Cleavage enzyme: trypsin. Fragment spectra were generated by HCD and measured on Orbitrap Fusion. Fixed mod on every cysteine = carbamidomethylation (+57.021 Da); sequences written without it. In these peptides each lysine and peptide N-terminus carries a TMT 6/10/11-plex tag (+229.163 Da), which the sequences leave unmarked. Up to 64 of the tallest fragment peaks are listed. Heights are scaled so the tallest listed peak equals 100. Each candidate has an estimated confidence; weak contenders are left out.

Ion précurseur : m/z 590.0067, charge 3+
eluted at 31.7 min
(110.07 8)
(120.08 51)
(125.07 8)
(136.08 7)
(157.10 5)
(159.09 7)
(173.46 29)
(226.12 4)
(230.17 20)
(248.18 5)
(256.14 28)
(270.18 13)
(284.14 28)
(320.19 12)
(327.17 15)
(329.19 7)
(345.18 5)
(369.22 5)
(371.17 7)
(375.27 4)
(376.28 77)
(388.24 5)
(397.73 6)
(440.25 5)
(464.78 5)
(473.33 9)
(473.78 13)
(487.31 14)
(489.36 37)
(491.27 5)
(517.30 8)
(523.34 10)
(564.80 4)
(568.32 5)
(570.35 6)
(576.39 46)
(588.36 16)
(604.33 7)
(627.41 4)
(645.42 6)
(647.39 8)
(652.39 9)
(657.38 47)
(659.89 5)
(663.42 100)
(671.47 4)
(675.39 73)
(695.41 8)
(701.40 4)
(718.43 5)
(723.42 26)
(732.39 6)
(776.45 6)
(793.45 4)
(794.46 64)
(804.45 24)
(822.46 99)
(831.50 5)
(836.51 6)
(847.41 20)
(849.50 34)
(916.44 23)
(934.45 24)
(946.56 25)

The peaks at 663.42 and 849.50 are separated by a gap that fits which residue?
For a gap of 186.08, the match is tryptophan (W), with residue mass 186.08.

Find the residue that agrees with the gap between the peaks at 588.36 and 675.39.
Delta = 87.03; match: serine (S) (residue mass 87.03).

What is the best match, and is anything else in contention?
TGVTSFPWSSIK
Match probability: 0.99

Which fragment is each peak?
imm(F) at 120.08, internal-GV at 157.10, imm(W) at 159.09, whole tag at 230.17, internal-PW-CO at 256.14, internal-PW at 284.14, internal-GVTS at 345.18, internal-PWS at 371.17, y1 at 376.28, b2 at 388.24, y6-H2O++ at 464.78, y6++ at 473.78, b3 at 487.31, y2 at 489.36, b4-H2O at 570.35, y3 at 576.39, b4 at 588.36, y4-H2O at 645.42, a5 at 647.39, b5-H2O at 657.38, y4 at 663.42, b5 at 675.39, a6 at 794.46, b6-H2O at 804.45, b6 at 822.46, y5 at 849.50, y6 at 946.56